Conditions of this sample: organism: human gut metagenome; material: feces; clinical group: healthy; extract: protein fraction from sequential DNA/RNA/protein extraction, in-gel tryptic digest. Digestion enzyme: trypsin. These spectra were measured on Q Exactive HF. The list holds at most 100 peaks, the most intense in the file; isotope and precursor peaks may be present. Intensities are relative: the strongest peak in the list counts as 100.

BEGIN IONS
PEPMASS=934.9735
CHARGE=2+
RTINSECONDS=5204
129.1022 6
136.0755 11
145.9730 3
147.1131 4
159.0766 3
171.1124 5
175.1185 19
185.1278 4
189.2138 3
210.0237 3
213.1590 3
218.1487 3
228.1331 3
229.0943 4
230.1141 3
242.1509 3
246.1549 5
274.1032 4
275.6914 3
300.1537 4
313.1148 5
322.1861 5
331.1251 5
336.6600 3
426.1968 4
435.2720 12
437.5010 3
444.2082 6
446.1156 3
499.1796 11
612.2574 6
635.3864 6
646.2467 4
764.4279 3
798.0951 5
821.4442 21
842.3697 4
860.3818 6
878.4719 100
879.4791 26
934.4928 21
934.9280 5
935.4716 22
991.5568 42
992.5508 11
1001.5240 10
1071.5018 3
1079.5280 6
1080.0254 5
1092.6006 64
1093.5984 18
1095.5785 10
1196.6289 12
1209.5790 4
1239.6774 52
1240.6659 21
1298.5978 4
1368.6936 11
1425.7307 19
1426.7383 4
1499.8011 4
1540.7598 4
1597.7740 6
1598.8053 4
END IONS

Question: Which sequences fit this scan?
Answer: {"IGTGDGEFTLGGETVLFR": "99%"}

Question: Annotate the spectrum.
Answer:
int(GT) 159.0766
b2 171.1124
y1 175.1185
int(VL) 213.1590
int(LGG) 228.1331
int(TGD) 274.1032
y2 322.1861
int(GTGD) 331.1251
b5-H2O 426.1968
y3 435.2720
b5 444.2082
b7-H2O 612.2574
y5 635.3864
y6 764.4279
y7 821.4442
b9-H2O 860.3818
y8 878.4719
y8 isotope 879.4791
y9 991.5568
y10 1092.6006
y10 isotope 1093.5984
y11 1239.6774
y13 1425.7307
y13 isotope 1426.7383
y14 1540.7598
y15 1597.7740

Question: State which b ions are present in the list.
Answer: b2 and b5.

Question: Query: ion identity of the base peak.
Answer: Identity of m/z 878.4719: y8 - the last 8 residues (GGETVLFR), charge 1+.

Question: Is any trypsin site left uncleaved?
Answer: Missed cleavages: none.